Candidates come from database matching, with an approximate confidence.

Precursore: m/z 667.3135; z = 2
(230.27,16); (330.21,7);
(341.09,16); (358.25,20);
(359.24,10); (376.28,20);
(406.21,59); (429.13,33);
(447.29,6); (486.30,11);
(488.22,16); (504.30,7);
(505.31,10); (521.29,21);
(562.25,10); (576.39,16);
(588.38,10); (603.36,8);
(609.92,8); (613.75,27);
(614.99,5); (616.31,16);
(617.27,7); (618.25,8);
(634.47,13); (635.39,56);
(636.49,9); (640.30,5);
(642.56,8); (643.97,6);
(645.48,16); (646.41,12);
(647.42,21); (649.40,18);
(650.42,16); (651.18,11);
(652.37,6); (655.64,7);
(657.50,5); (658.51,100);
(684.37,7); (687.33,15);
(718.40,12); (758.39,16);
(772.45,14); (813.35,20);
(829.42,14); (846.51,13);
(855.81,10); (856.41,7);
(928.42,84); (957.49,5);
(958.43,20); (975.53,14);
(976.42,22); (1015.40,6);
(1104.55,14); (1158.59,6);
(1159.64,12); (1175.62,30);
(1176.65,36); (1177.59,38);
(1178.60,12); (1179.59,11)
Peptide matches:
1. (tmt)-QYYEDSSGR - 0.99
Error: -1.8 ppm
Intensity explained: 35%
Cleavages seen: 6 of 8
Protein match: Integrin beta-3 (Itgb3, Q8R2H2)
Position in protein: 693-701
Organism: Rattus norvegicus
Precursor neutral mass: 1332.612 Da
Order not shown by the fragments: E4-D5, S7-G8
What each peak is: p-H2O(2+) = 658.51, b5 = 928.42, y4 = 406.21, y8 = 976.42, y5 or b2 = 521.29, y8-H2O = 958.43, y7 = 813.35, b1 = 358.25, b8 = 1159.64, b2-NH3 = 504.30, a1 = 330.21, b3 = 684.37, b6 = 1015.40

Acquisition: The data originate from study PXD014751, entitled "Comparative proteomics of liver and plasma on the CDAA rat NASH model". The sample derives from Rattus norvegicus. Liver homogenised, or plasma depleted of six abundant proteins; SDS denaturation, TCEP/iodoacetamide, acetone precipitation, trypsin/LysC digest, TMT labelling, high-pH reversed-phase fractionation into 8 fractions; nanoLC C18 75 cm, Orbitrap Fusion Lumos SPS-MS3. Peptides were produced with trypsin as the protease. The spectra come from Orbitrap Fusion Lumos, and fragmentation was by CID. The fragment scans are low resolution (about ±0.5 m/z).